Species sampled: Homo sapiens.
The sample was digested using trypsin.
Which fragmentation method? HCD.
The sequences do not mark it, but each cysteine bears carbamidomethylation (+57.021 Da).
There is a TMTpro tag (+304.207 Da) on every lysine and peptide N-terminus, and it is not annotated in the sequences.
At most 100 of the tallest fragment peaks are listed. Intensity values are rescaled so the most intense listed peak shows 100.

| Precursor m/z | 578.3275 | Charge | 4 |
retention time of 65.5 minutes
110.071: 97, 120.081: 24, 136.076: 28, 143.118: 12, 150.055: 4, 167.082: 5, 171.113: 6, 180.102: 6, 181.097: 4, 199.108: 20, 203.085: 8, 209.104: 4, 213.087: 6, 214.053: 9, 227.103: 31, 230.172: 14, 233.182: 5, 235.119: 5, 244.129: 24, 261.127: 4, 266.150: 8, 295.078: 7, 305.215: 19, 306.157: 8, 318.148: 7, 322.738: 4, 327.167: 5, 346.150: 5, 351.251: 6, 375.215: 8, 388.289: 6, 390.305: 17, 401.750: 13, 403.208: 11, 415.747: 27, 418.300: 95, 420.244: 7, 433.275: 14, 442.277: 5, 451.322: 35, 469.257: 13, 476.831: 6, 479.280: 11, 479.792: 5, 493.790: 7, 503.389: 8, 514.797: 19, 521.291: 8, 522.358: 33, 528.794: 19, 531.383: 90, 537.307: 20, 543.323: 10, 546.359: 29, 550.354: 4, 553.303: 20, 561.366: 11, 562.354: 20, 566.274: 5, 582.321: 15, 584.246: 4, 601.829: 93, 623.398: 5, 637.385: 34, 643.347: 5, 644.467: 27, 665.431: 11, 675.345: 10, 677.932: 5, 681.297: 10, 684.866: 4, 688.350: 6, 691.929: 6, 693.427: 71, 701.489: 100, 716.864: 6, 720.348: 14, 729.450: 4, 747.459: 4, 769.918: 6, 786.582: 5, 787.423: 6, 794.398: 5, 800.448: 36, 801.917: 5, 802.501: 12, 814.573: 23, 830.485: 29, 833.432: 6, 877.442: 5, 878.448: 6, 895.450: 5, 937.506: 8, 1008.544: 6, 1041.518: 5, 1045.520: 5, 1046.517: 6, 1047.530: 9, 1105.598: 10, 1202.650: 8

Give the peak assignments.
701.489 b4 | 110.071 imm. H | 418.300 b1 | 601.829 y8^2+ | 531.383 b2 | 800.448 y4 | 451.322 y1 | 637.385 y3 | 522.358 y2 | 136.076 imm. Y | 644.467 b3 | 814.573 b5 | 553.303 y7^2+ | 305.215 intact tag | 390.305 a1 | 469.257 y5^2+ | 143.118 LG-CO internal | 403.208 PPAH internal | 1105.598 y7 | 675.345 y9^2+ | 681.297 PPAHYD internal | 503.389 a2 | 937.506 y5 | 266.150 PPA internal | 306.157 PAH internal | 1202.650 y8 | 295.078 M(ox)M(ox) internal | 318.148 GLM(ox) internal | 1008.544 y6 | 171.113 LG internal | 786.582 a5 | 643.347 y9-CH4SO^2+ | 566.274 PPAHY internal | 584.246 PAHYD internal | 209.104 AH internal | 261.127 LM(ox) internal

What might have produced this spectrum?
LILGLM(ox)M(ox)PPAHYDAK
Match confidence: near certain